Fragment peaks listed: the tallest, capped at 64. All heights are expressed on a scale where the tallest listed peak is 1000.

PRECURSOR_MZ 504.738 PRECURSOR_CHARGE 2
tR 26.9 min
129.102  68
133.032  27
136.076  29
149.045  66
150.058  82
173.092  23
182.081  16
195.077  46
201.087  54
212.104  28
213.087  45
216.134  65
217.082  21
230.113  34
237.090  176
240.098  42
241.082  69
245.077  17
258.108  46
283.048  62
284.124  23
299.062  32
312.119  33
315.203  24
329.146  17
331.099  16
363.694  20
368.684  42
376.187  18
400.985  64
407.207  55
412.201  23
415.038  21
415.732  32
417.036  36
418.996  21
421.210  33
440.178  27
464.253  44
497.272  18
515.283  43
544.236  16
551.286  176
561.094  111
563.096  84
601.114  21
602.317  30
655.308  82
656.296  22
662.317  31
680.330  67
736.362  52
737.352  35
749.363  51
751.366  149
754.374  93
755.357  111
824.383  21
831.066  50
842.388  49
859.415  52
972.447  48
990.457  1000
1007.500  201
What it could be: {"QEAESKVSM": "confident, 99%"}
Modified residues: none | Formula: C40H69N11O17S | Calculated monoisotopic mass: 1007.4594 Da | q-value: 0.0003 | Source protein: Centrosome-associated protein ALMS1 (ALMS1, Q8TCU4) | Taxon: Homo sapiens | Order taken from the database: Q1-E2, K6-V7
Ion assignments:
551.286 → y5
237.090 → y2
751.366 → y7
755.357 → b7-17
754.374 → b7-18
150.058 → y1
655.308 → b6-18
241.082 → b2-17
680.330 → y6
859.415 → b8
842.388 → b8-17
258.108 → b2
464.253 → y4
240.098 → b2-18
230.113 → a2
312.119 → b3-17
421.210 → b8-18^2
662.317 → y6-18
440.178 → b4-18
315.203 → internal SKV
376.187 → y7^2
329.146 → b3

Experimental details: Sample source (organism): Homo sapiens. Recorded for this sample: material: primary tumor tissue (large intestine); clinical group: colorectal adenocarcinoma; extract: HLA class I peptides (W6/32 immunoprecipitation). There was no protease digestion in this experiment. Instrument of acquisition: Orbitrap Ascend.